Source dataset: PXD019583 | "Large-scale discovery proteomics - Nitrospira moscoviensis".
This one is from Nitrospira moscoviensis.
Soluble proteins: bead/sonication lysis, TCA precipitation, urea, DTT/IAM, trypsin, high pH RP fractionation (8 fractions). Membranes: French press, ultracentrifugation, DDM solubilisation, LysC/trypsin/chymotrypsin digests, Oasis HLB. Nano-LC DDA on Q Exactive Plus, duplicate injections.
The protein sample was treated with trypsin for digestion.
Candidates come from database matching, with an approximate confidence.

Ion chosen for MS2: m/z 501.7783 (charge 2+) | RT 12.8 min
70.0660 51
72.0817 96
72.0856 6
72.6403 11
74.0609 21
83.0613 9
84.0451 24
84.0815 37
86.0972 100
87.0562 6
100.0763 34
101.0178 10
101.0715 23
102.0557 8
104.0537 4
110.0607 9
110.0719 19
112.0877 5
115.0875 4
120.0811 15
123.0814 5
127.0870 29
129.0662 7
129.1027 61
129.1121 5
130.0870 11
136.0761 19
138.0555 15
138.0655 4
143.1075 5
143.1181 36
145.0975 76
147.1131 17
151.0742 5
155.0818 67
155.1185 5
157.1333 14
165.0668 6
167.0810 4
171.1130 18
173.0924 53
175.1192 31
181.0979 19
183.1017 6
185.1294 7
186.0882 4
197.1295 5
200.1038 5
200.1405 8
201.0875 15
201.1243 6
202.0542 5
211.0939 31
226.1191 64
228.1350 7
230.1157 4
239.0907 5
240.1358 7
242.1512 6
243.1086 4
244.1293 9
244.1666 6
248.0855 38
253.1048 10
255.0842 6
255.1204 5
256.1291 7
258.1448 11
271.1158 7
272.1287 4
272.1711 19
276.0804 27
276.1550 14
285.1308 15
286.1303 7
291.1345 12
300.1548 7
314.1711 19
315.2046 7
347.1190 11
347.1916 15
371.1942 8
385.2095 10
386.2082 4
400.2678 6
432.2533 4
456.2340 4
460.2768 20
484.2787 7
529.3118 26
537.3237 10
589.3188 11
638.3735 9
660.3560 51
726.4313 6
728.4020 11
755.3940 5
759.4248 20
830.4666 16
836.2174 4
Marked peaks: Imm-V (72.08), Imm-T (74.06), Imm-E-H2O (84.05), Imm-K-NH3 (84.08), Imm-L/I (86.10), Imm-E (102.06), y1-H2O (129.10), y1-NH3 (130.09), a2 (145.10), y1 (147.11), b2-H2O (155.08), b2 (173.09), b3-H2O (226.12), internal AVA (242.15), b3 (244.13), y2-H2O (258.14), y2 (276.16), internal VAE (300.15), internal AEL (314.17), y3 (347.19), internal AVAE (371.19), internal AELA (385.21), y4 (460.28), y5 (589.32), y6 (660.36), y7 (759.42), y8 (830.47)
Top hit: ATAVAELAEK (very strong, 99%)
Precursor error: +2.7 ppm
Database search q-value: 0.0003
Protein: Multifunctional fusion protein (rplJL, A0A0K2G9H7)
Protein positions: 7-16
Species: Nitrospira moscoviensis